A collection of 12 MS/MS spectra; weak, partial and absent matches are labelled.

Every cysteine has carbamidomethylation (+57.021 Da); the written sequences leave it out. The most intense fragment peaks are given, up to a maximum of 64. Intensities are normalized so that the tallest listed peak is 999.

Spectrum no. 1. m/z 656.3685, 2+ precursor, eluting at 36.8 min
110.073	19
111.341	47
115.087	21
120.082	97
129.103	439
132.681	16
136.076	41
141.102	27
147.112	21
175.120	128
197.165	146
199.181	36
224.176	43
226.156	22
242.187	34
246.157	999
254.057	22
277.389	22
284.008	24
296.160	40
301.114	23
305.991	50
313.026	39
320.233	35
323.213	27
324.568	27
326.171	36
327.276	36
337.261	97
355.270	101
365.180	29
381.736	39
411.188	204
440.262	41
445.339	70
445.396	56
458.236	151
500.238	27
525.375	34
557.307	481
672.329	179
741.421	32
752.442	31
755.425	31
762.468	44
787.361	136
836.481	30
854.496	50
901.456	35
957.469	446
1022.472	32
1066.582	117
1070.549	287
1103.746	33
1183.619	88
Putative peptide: KLIGIDDVPDAR
Assignment confidence: firm, 99%
PTMs: none; Calculated monoisotopic mass: 1310.7194 Da
Fragment ions: y1 = 175.120, y2 = 246.157, y4 = 458.236, y5 = 557.307, y6 = 672.329, y7 = 787.361, y9 = 957.469, y10 = 1070.549, y11 = 1183.619, b2 = 242.187, b3 = 355.270, b5 = 525.375, b7 = 755.425, b8 = 854.496, b10 = 1066.582, b2-18 = 224.176, b3-18 = 337.261, b8-18 = 836.481, a3 = 327.276

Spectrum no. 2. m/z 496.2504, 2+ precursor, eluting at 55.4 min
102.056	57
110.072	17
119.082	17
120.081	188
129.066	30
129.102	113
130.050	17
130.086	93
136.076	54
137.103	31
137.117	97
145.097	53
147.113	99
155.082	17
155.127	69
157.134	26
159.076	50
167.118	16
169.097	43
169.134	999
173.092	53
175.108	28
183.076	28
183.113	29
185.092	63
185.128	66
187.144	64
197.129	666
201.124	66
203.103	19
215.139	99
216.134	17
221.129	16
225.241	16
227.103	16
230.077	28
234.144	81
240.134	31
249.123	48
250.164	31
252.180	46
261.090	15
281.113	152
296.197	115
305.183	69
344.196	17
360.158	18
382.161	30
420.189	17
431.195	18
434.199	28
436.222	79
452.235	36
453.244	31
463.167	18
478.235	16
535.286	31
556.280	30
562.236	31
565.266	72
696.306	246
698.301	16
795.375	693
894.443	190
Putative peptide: PVVMEMASK
Assignment confidence: firm, 99%
PTMs: none; Calculated monoisotopic mass: 990.4878 Da
Fragment ions: y1 = 147.113, y2 = 234.144, y3 = 305.183, y4 = 436.222, y5 = 565.266, y6 = 696.306, y7 = 795.375, y8 = 894.443, b2 = 197.129, b3 = 296.197, b5 = 556.280, y1-18 = 129.102, y1-17 = 130.086, y2-18 = 216.134, a2 = 169.134, internal AS = 159.076, internal ME = 261.090, internal VME = 360.158, internal MEMA = 463.167, imm E = 102.056

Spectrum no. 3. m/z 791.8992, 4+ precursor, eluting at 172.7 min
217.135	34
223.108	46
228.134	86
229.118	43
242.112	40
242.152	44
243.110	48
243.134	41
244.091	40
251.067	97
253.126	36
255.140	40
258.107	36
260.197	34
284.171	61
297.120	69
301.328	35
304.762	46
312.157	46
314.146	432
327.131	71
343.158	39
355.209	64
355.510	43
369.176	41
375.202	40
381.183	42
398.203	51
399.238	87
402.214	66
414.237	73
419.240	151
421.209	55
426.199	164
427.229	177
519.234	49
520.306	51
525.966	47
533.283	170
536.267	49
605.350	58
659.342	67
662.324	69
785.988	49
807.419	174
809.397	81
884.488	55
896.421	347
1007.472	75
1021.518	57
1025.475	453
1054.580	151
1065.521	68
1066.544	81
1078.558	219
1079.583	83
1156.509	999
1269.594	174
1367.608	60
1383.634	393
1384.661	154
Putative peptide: AEDSKKGPLTVAQKKAQNIMESFENPFR picked at isotope +1
Assignment confidence: tentative, 40%
Also possible: AEDSKKGPLTVAQ[Deamidated]KKAQNIMESFENPFR - speculative, 25%; AEDSKKGPLTVAQKKAQ[Deamidated]NIMESFENPFR - speculative, 15%; AEDSKKGPLTVAQKKAQN[Deamidated]IMESFENPFR - speculative, 10%
Fragment ions for the first candidate: y3 = 419.240, y4 = 533.283, y5 = 662.324, y6 = 809.397, y7 = 896.421, y8 = 1025.475, y9 = 1156.509, y10 = 1269.594, y11 = 1383.634, b6 = 659.342, y3-17 = 402.214, b8-18^2+ = 398.203, internal NI = 228.134, internal QN = 243.110, internal EN = 244.091, internal AQN = 314.146, internal AQNI = 427.229

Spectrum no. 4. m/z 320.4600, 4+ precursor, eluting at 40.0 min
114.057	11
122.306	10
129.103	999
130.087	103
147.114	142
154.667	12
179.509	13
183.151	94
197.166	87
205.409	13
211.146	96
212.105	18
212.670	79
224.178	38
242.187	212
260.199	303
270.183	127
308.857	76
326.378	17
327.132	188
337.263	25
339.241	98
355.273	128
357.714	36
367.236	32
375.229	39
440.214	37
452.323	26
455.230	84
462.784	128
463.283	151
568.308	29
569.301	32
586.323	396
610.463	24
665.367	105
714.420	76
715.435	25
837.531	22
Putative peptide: IKLPLKPNDLK
Assignment confidence: firm, 99%
PTMs: none; Calculated monoisotopic mass: 1277.8071 Da
Fragment ions: y1 = 147.114, y2 = 260.199, y3 = 375.229, y5 = 586.323, y6 = 714.420, y6^2+ = 357.714, y8^2+ = 462.784, y8^3+ = 308.857, b2 = 242.187, b3 = 355.273, b4 = 452.323, y1-18 = 129.103, y1-17 = 130.087, y5-18 = 568.308, y5-17 = 569.301, b2-18 = 224.178, b3-18 = 337.263, internal LP-28 = 183.151, internal LP = 211.146, internal PN = 212.105, internal PND = 327.132, internal KLP = 339.241, internal PNDL = 440.214, internal KPND = 455.230, internal PLKPND = 665.367, y8^2+ iso1 = 463.283

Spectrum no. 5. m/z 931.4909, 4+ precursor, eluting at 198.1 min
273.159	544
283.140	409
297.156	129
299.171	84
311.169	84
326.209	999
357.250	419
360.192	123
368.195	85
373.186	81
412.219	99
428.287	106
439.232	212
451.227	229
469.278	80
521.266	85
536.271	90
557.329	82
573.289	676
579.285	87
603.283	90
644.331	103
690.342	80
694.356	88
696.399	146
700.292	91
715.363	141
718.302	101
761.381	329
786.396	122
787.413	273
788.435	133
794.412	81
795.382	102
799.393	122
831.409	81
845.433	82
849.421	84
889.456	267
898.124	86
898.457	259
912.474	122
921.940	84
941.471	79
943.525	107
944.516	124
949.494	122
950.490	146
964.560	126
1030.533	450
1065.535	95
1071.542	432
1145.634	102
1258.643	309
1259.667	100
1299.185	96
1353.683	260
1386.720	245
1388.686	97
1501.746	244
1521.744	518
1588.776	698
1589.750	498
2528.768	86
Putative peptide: ITGTYDLKSVLGQLGITKVFSN[Deamidated]GADLSGVTEEAPLK
Assignment confidence: good, 90%
PTMs: deamidation on N22; Calculated monoisotopic mass: 3721.9666 Da
Fragment ions: y3 = 357.250, y4 = 428.287, y5 = 557.329, y7 = 787.413, y9 = 943.525, y10 = 1030.533, y12 = 1258.643, y14 = 1386.720, y15 = 1501.746, y16 = 1588.776, y28^3+ = 944.516, b5 = 536.271, internal LGQ = 299.171

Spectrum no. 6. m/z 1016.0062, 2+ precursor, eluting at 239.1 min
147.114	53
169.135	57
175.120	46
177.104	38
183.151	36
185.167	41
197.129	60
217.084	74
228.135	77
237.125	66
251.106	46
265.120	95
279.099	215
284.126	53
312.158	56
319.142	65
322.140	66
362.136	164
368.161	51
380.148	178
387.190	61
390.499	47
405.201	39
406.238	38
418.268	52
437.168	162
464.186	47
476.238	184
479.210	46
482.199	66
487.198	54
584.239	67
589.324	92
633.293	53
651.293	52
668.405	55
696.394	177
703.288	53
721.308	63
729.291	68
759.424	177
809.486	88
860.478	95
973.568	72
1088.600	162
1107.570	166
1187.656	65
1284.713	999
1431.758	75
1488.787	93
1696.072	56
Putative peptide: YDTYGFPVDLTGLIAEEK
Assignment confidence: firm, 99%
PTMs: none; Calculated monoisotopic mass: 2029.9884 Da
Fragment ions: y1 = 147.114, y3 = 405.201, y4 = 476.238, y5 = 589.324, y7 = 759.424, y8 = 860.478, y9 = 973.568, y10 = 1088.600, y11 = 1187.656, y12 = 1284.713, b2 = 279.099, b3 = 380.148, y3-18 = 387.190, b3-18 = 362.136, b6-18 = 729.291, a2 = 251.106, internal PV-28 = 169.135, internal PV = 197.129, internal DT = 217.084, internal TY-28 = 237.125, internal TY = 265.120, internal PVD = 312.158, internal TYG = 322.140, internal YGF = 368.161, internal DTYG = 437.168

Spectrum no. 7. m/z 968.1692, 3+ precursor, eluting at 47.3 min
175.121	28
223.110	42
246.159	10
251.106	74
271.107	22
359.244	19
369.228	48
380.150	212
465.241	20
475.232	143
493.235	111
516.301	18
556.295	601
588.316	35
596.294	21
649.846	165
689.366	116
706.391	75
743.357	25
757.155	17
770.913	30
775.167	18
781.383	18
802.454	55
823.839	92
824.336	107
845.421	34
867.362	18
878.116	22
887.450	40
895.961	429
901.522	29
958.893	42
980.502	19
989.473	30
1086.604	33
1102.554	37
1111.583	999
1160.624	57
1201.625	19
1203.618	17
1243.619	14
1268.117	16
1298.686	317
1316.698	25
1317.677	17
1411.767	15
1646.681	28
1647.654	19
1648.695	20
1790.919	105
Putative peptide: VRAAASSSPERSYELPDGQVITIGNER
Assignment confidence: good, 90%
PTMs: none; Calculated monoisotopic mass: 2901.4581 Da
Fragment ions: y1 = 175.121, y4 = 475.232, y5 = 588.316, y6 = 689.366, y7 = 802.454, y8 = 901.522, y10 = 1086.604, y11 = 1201.625, y12 = 1298.686, y12^2+ = 649.846, y13 = 1411.767, y13^2+ = 706.391, y14^2+ = 770.913, y16 = 1790.919, y16^2+ = 895.961, y16-17^2+ = 887.450, internal SYE = 380.150, internal SYEL = 493.235

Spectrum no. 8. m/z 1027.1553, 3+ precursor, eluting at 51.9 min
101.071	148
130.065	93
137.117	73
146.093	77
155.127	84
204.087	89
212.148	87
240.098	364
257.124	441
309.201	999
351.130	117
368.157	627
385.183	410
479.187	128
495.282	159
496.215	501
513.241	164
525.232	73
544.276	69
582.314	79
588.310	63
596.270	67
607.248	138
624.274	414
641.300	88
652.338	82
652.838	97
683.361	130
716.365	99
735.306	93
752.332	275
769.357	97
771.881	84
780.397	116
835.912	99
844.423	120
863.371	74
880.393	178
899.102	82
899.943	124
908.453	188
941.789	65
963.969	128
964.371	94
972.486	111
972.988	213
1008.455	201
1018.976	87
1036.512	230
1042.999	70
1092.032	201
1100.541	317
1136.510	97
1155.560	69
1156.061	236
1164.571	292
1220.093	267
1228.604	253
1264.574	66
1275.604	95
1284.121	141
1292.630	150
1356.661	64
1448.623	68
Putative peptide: QQQQQQQQQQQQQQQQQ[Deamidated]QQQELQK
Assignment confidence: speculative, 10%
Also possible: QQQQQQQQQQQQQQQQ[Deamidated]QQQQELQK - speculative, 10%; QQQQQQQQQQQQQQQQQQ[Deamidated]QQELQK - speculative, 10%; QQQQQQQQQQQQQQQQQQQQ[Deamidated]ELQK - speculative, 10%
Fragment ions for the first candidate: y12^2+ = 771.881, y13^2+ = 835.912, y14^2+ = 899.943, y15^2+ = 963.969, y17^2+ = 1092.032, y18^2+ = 1156.061, y19^2+ = 1220.093, y20^2+ = 1284.121, y21^3+ = 899.102, y22^3+ = 941.789, b2 = 257.124, b3 = 385.183, b4 = 513.241, b5 = 641.300, b6 = 769.357, y16-18^2+ = 1018.976, y20-17^2+ = 1275.604, b2-17 = 240.098, b3-17 = 368.157, b4-17 = 496.215, b5-17 = 624.274, b6-17 = 752.332, b7-17 = 880.393, b8-17 = 1008.455, b9-17 = 1136.510, b10-17 = 1264.574, a1 = 101.071

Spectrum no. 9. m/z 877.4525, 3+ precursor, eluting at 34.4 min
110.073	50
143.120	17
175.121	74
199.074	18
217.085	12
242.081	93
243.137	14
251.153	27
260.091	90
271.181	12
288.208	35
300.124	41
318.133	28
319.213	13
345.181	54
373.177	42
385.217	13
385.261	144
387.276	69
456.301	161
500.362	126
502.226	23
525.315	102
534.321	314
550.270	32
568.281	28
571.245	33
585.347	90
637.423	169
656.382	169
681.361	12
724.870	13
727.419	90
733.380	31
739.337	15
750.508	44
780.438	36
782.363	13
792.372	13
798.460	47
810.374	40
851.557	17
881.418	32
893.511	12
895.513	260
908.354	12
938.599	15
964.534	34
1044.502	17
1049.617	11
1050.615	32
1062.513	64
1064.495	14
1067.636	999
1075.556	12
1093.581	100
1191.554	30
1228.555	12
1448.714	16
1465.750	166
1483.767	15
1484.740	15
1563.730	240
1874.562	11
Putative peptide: [Carbamyl]-EDGRTLSDYNIQKESTLHLVLR
Assignment confidence: good, 90%
PTMs: carbamylation on the N-terminus; Calculated monoisotopic mass: 2629.3460 Da
Fragment ions: y1 = 175.121, y2 = 288.208, y3 = 387.276, y4 = 500.362, y5 = 637.423, y5^2+ = 319.213, y6 = 750.508, y7 = 851.557, y8 = 938.599, y9 = 1067.636, y9^2+ = 534.321, y2-17 = 271.181, y9-18 = 1049.617, y9-17 = 1050.615, y9-18^2+ = 525.315, b15-18^2+ = 881.418, a2 = 260.091, internal ES-18 = 199.074, internal ES = 217.085, internal LH = 251.153, internal EST-18 = 300.124, internal EST = 318.133, internal KES = 345.181, imm H = 110.073

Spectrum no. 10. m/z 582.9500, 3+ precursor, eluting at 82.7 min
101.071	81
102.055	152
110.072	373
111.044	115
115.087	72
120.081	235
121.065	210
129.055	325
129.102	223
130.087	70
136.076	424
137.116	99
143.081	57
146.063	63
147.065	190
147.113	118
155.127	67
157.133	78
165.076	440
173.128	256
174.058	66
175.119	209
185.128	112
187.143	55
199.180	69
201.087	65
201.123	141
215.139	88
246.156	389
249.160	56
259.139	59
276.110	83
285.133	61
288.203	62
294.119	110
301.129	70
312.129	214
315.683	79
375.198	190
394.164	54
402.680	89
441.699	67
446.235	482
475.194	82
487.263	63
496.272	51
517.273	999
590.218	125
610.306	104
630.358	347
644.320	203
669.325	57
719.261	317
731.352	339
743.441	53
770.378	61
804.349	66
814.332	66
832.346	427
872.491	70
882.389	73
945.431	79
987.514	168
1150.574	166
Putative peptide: Q[Deamidated]RSSHYDELLAAEAR
Assignment confidence: fair, 65%
Also possible: QRSSHYDELLAAEAR picked at isotope +1 - speculative, 35%
Fragment ions for the first candidate: y1 = 175.119, y2 = 246.156, y3 = 375.198, y4 = 446.235, y5 = 517.273, y5^2+ = 259.139, y6 = 630.358, y6^2+ = 315.683, y7 = 743.441, y8 = 872.491, y9 = 987.514, y10 = 1150.574, y11^2+ = 644.320, y13^2+ = 731.352, a1 = 102.055, internal AA-28 = 115.087, internal AA = 143.081, internal LA-28 = 157.133, internal LA = 185.128, internal AE = 201.087, internal SSH-18 = 294.119, internal HY = 301.129, internal SSH = 312.129, internal SSHY = 475.194, imm H = 110.072, imm Y = 136.076

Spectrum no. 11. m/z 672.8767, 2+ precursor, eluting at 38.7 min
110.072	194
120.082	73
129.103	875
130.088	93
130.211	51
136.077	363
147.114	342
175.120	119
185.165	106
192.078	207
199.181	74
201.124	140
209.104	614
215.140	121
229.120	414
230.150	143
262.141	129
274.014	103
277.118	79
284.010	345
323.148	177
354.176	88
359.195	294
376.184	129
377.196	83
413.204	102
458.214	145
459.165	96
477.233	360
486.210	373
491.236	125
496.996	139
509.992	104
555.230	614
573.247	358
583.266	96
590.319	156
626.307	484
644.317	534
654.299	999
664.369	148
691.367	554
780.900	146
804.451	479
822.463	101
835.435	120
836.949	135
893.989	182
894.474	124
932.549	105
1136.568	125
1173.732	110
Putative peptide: [Acetyl]-GKANKITITNDK
Assignment confidence: good, 90%
PTMs: acetylation on the N-terminus; Calculated monoisotopic mass: 1343.7409 Da
Fragment ions: y1 = 147.114, y2 = 262.141, y3 = 376.184, y4 = 477.233, y5 = 590.319, y6 = 691.367, y7 = 804.451, y8 = 932.549, y1-18 = 129.103, y1-17 = 130.088, precursor-17^2+ = 664.369

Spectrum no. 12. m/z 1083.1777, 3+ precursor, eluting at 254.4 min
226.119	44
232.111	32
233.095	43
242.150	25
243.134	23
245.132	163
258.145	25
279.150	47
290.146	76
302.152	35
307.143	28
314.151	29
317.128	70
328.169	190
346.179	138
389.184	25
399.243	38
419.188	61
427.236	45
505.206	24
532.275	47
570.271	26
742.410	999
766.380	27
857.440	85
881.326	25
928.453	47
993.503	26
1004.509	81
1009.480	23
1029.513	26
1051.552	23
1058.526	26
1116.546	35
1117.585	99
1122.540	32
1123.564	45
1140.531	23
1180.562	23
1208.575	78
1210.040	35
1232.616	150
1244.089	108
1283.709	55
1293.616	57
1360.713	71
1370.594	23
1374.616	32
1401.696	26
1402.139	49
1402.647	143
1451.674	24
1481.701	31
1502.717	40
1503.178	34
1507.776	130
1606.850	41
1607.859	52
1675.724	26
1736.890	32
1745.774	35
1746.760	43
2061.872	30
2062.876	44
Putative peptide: IMTVGCVAGDEESYEVFKDLFDPIIEDR
Assignment confidence: firm, 99%
PTMs: only the fixed ones; Calculated monoisotopic mass: 3246.5101 Da
Fragment ions: y2 = 290.146, y3 = 419.188, y4 = 532.275, y6 = 742.410, y7 = 857.440, y8 = 1004.509, y9 = 1117.585, y10 = 1232.616, y11 = 1360.713, y12 = 1507.776, y13 = 1606.850, y16^2+ = 993.503, y18^2+ = 1122.540, y20^2+ = 1208.575, y21^2+ = 1244.089, y22^2+ = 1293.616, y24^2+ = 1402.139, y25^2+ = 1451.674, b2 = 245.132, b3 = 346.179, b3-18 = 328.169, b4-18 = 427.236, internal MT = 233.095, internal IE = 243.134, internal TVG = 258.145, internal VGC = 317.128, internal MTVG = 389.184, y24^2+ iso1 = 1402.647, y13 iso1 = 1607.859

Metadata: The sample was sourced from Homo sapiens. Fragmentation used: HCD.